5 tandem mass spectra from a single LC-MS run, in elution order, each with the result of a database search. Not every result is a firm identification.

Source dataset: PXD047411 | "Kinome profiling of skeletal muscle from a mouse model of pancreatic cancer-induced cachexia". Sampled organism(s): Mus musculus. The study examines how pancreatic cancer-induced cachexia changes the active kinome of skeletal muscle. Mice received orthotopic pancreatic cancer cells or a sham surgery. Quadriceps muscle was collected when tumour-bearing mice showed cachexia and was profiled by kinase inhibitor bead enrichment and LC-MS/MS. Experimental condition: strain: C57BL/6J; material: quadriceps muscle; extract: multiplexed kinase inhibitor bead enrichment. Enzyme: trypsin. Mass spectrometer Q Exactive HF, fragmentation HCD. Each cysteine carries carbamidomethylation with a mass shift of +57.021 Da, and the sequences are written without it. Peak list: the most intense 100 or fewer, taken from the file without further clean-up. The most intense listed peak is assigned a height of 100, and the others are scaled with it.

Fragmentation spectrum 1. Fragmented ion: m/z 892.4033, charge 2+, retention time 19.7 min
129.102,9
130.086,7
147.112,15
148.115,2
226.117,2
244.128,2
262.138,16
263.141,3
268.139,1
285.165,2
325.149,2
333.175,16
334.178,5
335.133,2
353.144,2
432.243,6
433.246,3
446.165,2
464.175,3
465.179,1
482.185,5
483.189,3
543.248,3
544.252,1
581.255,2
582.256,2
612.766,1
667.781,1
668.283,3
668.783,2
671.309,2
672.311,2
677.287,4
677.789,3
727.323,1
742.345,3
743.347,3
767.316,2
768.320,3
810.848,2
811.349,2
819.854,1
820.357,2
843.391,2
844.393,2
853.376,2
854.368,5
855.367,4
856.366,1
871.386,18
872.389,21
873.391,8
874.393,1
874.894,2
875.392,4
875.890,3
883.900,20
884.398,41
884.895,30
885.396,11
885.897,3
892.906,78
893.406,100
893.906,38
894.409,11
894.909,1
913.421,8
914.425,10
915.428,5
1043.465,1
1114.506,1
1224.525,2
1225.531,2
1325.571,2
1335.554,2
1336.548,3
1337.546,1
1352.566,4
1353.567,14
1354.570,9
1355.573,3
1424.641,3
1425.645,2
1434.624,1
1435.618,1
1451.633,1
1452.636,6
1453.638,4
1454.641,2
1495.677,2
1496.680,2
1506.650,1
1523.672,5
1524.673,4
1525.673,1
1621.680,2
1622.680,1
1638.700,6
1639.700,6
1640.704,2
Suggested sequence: QREEQAEPD(-18.01)GTEVADK (prob. 55%) / QREEQAEPDGT(-18.01)EVADK (prob. 30%) / something else (prob. 15%)
The fragments leave the site open.
Peak labels, assuming the first: y1 = 147.112, y2 = 262.138, y3 = 333.175, y4 = 432.243, y9 = 913.421, b2 = 285.165, b4 = 543.248, b5 = 671.309, b6 = 742.345, b7 = 871.386, b12 = 1352.566, b13 = 1451.633, y1-H2O = 129.102, y1-NH3 = 130.086, y2-H2O = 244.128, y12-NH3 = 1224.525, y12-NH3²⁺ = 612.766, y13-NH3 = 1353.567, y13-NH3²⁺ = 677.287, y15-NH3²⁺ = 819.854, b2-NH3 = 268.139, b7-H2O = 853.376, b7-NH3 = 854.368, b12-H2O²⁺ = 667.781, a7 = 843.391, PD(-18.01)GT internal = 353.144, PD(-18.01)GTE internal = 482.185, PD(-18.01)GTEV internal = 581.255, y1 13C = 148.115, y2 13C = 263.141, y3 13C = 334.178, y4 13C = 433.246, PD(-18.01)GTE internal 13C = 483.189, b4 13C = 544.252, PD(-18.01)GTEV internal 13C = 582.256, b5 13C = 672.311, y13-NH3²⁺ 13C = 677.789, b6 13C = 743.347, y15-NH3²⁺ 13C = 820.357, b7-NH3 13C = 855.367, b7-NH3 13C2 = 856.366, y12-NH3 13C = 1225.531, y13-NH3 13C = 1354.570, y13-NH3 13C2 = 1355.573

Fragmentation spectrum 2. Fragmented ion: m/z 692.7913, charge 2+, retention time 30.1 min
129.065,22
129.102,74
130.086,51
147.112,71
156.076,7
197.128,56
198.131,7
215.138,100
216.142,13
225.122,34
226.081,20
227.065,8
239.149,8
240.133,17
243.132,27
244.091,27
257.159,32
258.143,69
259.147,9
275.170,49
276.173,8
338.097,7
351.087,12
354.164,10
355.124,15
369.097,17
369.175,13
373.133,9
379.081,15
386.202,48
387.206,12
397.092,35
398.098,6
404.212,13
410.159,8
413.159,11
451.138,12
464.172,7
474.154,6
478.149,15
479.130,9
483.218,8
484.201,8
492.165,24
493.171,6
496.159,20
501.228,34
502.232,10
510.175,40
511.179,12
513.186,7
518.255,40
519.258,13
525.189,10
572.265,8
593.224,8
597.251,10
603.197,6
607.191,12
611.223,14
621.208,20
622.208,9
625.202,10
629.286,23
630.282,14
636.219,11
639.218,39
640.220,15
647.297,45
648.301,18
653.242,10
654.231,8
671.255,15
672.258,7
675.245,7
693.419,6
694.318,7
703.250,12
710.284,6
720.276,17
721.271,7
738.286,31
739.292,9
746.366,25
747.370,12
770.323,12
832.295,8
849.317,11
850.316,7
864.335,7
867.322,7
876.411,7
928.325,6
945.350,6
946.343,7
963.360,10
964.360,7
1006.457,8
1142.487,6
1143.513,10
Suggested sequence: ELENEVENEQK with an aluminium ion in place of three protons (+23.958 Da) (unlocalised) (prob. 90%)
Peak labels: y1 = 147.112, y2 = 275.170, y3 = 404.212, y4 = 518.255, y5 = 647.297, y6 = 746.366, b2 = 243.132, b4 = 510.175, b5 = 639.218, b6 = 738.286, b7 = 867.322, y1-H2O = 129.102, y1-NH3 = 130.086, y2-H2O = 257.159, y2-NH3 = 258.143, y3-H2O = 386.202, y4-NH3 = 501.228, y5-H2O = 629.286, b2-H2O = 225.122, b4-H2O = 492.165, b5-H2O = 621.208, b6-H2O = 720.276, b7-H2O = 849.317, b8-H2O = 963.360, a2 = 215.138, a5 = 611.223, NE-H2O internal = 226.081, NE internal = 244.091, ENE-H2O internal = 355.124, ENE internal = 373.133, E(+23.96)NE-H2O internal = 379.081, E(+23.96)NE internal = 397.092, E(+23.96)NEV internal = 496.159, a2 13C = 216.142, y2-NH3 13C = 259.147, y2 13C = 276.173, y3-H2O 13C = 387.206, E(+23.96)NE internal 13C = 398.098, b4-H2O 13C = 493.171, y4-NH3 13C = 502.232, b4 13C = 511.179, y4 13C = 519.258, b5-H2O 13C = 622.208, b5 13C = 640.220, y5 13C = 648.301, b6 13C = 739.292, y6 13C = 747.370, b7-H2O 13C = 850.316, b8-H2O 13C = 964.360

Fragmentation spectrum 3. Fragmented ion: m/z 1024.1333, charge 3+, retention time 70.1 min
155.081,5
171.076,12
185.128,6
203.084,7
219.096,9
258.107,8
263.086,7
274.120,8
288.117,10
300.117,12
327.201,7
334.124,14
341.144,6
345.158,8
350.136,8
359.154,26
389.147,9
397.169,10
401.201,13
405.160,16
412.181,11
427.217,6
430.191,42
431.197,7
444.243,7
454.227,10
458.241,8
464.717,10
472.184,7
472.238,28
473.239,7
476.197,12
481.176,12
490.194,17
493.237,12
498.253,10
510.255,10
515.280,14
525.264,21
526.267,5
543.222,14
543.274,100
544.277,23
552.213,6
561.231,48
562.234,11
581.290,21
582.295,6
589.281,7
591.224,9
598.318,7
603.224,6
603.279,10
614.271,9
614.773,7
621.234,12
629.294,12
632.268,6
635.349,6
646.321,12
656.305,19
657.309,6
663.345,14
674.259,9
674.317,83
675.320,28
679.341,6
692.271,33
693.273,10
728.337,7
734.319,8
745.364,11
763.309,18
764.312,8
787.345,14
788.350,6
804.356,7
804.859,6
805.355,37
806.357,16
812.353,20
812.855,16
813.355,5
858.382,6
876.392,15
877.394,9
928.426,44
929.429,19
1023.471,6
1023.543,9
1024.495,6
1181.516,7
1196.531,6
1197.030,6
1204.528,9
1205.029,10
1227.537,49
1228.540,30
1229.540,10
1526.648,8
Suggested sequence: GLP(+15.99)GPPGAP(+15.99)GPQGFQGPP(+15.99)GEP(+15.99)GEP(+15.99)GGSGPMGPR (prob. 35%) / something else (prob. 65%)
Peak labels: y10 = 928.426, y10²⁺ = 464.717, y13 = 1227.537, y13²⁺ = 614.271, y16 = 1526.648, y17²⁺ = 812.353, y25²⁺ = 1204.528, b8 = 663.345, a8 = 635.349, y13²⁺ 13C = 614.773, y17²⁺ 13C = 812.855, y17²⁺ 13C2 = 813.355, y10 13C = 929.429, y25²⁺ 13C = 1205.029, y13 13C = 1228.540, y13 13C2 = 1229.540

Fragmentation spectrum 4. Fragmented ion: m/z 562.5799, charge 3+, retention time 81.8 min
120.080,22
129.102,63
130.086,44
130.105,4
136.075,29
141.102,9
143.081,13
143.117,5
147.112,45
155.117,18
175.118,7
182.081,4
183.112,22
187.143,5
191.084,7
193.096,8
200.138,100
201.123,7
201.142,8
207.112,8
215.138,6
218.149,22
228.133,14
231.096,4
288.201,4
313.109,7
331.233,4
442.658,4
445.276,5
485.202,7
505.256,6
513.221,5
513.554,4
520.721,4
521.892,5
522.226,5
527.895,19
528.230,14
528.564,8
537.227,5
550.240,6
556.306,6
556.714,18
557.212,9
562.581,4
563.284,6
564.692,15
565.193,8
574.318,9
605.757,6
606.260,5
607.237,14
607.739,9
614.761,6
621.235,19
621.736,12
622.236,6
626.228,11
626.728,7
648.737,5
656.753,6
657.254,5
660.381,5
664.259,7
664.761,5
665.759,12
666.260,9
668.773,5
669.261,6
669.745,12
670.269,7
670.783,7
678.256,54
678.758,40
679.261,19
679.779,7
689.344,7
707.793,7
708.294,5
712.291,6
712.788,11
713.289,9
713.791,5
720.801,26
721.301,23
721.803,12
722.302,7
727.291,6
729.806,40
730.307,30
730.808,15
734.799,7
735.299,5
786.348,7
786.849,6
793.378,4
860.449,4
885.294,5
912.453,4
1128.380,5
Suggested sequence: NLTEEMAGLDENIAK + a calcium ion in place of two protons (+37.947 Da) (site open) (prob. 90%)
Peak labels: y1 = 147.112, y2 = 218.149, y3 = 331.233, y4 = 445.276, y5 = 574.318, y6 = 689.344, y11²⁺ = 614.761, y13²⁺ = 729.806, y14²⁺ = 786.348, b2 = 228.133, y1-H2O = 129.102, y1-NH3 = 130.086, y2-NH3 = 201.123, y5-H2O = 556.306, y11-H2O²⁺ = 605.757, y13-H2O²⁺ = 720.801, a2 = 200.138, precursor³⁺ = 562.581, y1-H2O 13C = 130.105, a2 13C = 201.142, y11-H2O²⁺ 13C = 606.260, y13-H2O²⁺ 13C = 721.301, y13-H2O²⁺ 13C2 = 721.803, y13-H2O²⁺ 13C3 = 722.302, y13²⁺ 13C = 730.307, y13²⁺ 13C2 = 730.808, y14²⁺ 13C = 786.849

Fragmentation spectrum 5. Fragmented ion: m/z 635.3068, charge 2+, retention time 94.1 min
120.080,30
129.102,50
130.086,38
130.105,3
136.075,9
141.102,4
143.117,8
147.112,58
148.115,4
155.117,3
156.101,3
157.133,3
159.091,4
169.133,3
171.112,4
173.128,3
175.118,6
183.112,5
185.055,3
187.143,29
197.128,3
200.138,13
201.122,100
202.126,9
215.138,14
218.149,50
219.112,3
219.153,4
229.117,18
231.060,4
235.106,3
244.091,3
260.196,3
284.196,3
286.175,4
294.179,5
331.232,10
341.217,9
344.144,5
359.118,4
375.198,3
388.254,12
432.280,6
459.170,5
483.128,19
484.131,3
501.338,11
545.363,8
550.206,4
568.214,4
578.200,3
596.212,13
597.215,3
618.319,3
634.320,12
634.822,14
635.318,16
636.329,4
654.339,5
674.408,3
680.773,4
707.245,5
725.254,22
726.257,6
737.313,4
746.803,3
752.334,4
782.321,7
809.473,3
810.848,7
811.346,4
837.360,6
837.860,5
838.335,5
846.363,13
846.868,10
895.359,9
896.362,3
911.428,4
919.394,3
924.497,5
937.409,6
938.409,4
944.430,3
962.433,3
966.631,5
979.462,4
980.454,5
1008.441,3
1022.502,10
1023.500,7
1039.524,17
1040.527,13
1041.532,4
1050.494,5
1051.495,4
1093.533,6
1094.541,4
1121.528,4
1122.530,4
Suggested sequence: DIDDLELTLAK, carrying an aluminium ion in place of three protons (+23.958 Da) at an undetermined site (prob. 90%)
Peak labels: y1 = 147.112, y2 = 218.149, y3 = 331.232, y4 = 432.280, y5 = 545.363, y6 = 674.408, b2 = 229.117, b3 = 344.144, b4 = 483.128, b5 = 596.212, b6 = 725.254, b7 = 838.335, y1-H2O = 129.102, y1-NH3 = 130.086, y2-H2O = 200.138, b5-H2O = 578.200, b6-H2O = 707.245, a2 = 201.122, a5 = 568.214, LT-CO internal = 187.143, LT-H2O internal = 197.128, LT internal = 215.138, TLA internal = 286.175, y1-H2O 13C = 130.105, y1 13C = 148.115, a2 13C = 202.126, y2 13C = 219.153, b4 13C = 484.131, b5 13C = 597.215, b6 13C = 726.257